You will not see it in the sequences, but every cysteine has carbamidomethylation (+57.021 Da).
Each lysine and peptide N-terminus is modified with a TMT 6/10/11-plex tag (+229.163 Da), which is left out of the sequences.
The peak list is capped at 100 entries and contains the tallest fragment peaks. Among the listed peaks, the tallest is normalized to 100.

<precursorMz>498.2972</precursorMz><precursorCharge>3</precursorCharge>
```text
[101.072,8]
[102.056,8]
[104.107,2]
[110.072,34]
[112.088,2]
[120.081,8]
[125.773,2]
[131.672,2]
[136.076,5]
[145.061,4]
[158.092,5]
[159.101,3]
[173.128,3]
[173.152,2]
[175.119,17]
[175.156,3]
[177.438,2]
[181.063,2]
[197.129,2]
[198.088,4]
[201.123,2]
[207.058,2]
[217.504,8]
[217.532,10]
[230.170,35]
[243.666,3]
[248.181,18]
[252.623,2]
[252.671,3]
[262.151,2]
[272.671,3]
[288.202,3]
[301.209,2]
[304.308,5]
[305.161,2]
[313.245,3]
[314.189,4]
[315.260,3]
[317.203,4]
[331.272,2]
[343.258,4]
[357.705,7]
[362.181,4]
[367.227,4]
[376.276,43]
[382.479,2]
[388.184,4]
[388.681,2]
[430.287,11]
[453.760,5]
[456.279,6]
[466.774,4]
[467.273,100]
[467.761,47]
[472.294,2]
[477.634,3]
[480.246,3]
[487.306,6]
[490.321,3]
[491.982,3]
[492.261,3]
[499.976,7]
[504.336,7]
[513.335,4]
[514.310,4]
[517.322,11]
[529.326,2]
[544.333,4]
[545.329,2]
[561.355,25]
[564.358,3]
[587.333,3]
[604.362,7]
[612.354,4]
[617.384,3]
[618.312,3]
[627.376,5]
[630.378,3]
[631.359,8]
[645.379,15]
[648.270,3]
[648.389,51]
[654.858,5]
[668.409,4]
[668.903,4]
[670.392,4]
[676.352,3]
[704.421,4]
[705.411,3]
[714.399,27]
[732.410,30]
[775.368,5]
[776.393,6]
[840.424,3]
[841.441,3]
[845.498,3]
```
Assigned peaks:
y1	376.276
y2	504.336
y2++	252.671
y3	561.355
y4	648.389
b1	317.203
b2	430.287
b3	517.322
b4	645.379
b5	732.410
b6	845.498
y2-NH3	487.306
y3-NH3	544.333
y3-NH3++	272.671
y4-H2O	630.378
y4-NH3	631.359
b5-H2O	714.399
a4	617.384
imm Q	101.072
whole tag	230.170
Proposed peptides:
1) SISQSISGQK: near certain, 99%
PTMs: only the fixed ones | Precursor mass error: +2.4 ppm | Cleavages seen: 9 of 9 | Observed mass: 1491.870 Da

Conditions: The analysed material came from Rattus norvegicus. Experimental condition: material: adenohypophysis; multiplexed conditions: negative control and GnRH (gonadorelin) treated. The proteins had been digested by trypsin. The instrument was Q Exactive HF, and the fragmentation method was HCD.